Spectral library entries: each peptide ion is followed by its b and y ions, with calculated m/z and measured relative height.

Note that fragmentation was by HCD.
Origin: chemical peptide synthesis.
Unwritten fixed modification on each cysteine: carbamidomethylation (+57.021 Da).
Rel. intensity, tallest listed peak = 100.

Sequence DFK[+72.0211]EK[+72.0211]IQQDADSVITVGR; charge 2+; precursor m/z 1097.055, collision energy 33
175.119 (31) y1
232.140 (74) y2
263.103 (8) b2
331.209 (22) y3
432.257 (65) y4
463.219 (90) b3
545.341 (24) y5
592.261 (29) b4
731.441 (39) y7
792.377 (30) b5
917.505 (36) y9
1032.532 (44) y10
1033.520 (19) b7
1160.591 (53) y11
1161.579 (30) b8
1288.649 (100) y12
1401.733 (63) y13
1601.849 (27) y14

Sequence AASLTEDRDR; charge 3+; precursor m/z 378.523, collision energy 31
143.081 (21) b2
175.119 (21) y1
223.627 (10) y3++
230.114 (2) b3
281.141 (8) y4++
290.146 (2) y2
343.198 (1) b4
345.662 (2) y5++
396.186 (21) y6++
446.247 (2) y3
452.728 (14) y7++
496.244 (100) y8++
531.762 (29) y9++
561.274 (1) y4
573.288 (1) b6
690.317 (1) y5
791.364 (1) y6
904.448 (1) y7

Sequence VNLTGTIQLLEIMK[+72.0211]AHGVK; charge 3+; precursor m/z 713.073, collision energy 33
147.113 (44) y1
214.119 (100) b2
303.203 (19) y3
327.203 (20) b3
440.262 (27) y4
511.299 (25) y5
711.415 (29) y6
719.908 (11) y12++
842.455 (42) y7
955.539 (30) y8
1084.582 (65) y9
1197.666 (66) y10
1310.750 (46) y11
1438.809 (27) y12

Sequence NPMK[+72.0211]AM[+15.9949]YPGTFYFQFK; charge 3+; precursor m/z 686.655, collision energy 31
147.113 (100) y1
212.103 (7) b2
285.158 (2) y4++
294.181 (17) y2
343.143 (12) b3
381.170 (38) b6++
422.240 (10) y3
440.224 (7) y6++
462.701 (6) b7++
519.258 (28) y8++
543.260 (21) b4
567.785 (4) y9++
569.308 (31) y4
614.297 (17) b5
732.372 (33) y5
745.328 (5) b12++
761.332 (10) b6
879.440 (34) y6
924.395 (5) b7
980.488 (29) y7
1037.509 (15) y8
1078.470 (2) b9
1134.562 (33) y9
1297.625 (2) y10

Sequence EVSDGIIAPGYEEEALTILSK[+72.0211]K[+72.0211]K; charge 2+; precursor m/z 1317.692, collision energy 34
229.118 (26) b2
316.150 (15) b3
347.229 (53) y2
431.177 (16) b4
488.199 (48) b5
547.345 (30) y3
601.283 (53) b6
634.377 (92) y4
747.461 (71) y5
860.545 (43) y6
925.493 (22) y15++
961.593 (59) y7
1074.677 (47) y8
1145.714 (35) y9
1274.757 (29) y10
1403.799 (18) y11
1752.927 (18) y14
1849.979 (100) y15
1921.016 (27) y16

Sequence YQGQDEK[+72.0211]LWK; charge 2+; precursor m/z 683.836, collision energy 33
147.113 (18) y1
292.129 (34) b2
333.192 (29) y2
349.151 (6) b3
446.276 (17) y3
477.209 (2) b4
646.392 (16) y4
775.435 (15) y5
890.462 (23) y6
1018.520 (5) y7
1075.542 (100) y8
1203.600 (3) y9

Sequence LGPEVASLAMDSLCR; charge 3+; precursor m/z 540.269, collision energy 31
171.113 (9) b2
175.119 (73) y1
224.620 (2) y3++
268.166 (15) b3
335.150 (23) y2
391.170 (13) y6++
397.208 (24) b4
448.234 (20) y3
496.277 (21) b5
535.266 (66) y4
567.314 (9) b6
650.293 (100) y5
654.346 (18) b7
676.321 (4) y12++
767.430 (11) b8
781.333 (63) y6
838.467 (13) b9
852.370 (34) y7
965.454 (1) y8
969.507 (1) b10
1052.486 (4) y9

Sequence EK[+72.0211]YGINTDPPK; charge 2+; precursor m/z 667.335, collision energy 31
147.113 (13) y1
244.166 (30) y2
330.166 (25) b2
341.218 (100) y3
493.229 (3) b3
502.756 (1) y9++
550.251 (2) b4
557.293 (7) y5
602.814 (1) y10++
671.336 (12) y6
784.420 (5) y7
841.441 (26) y8
878.425 (16) b7
1004.505 (31) y9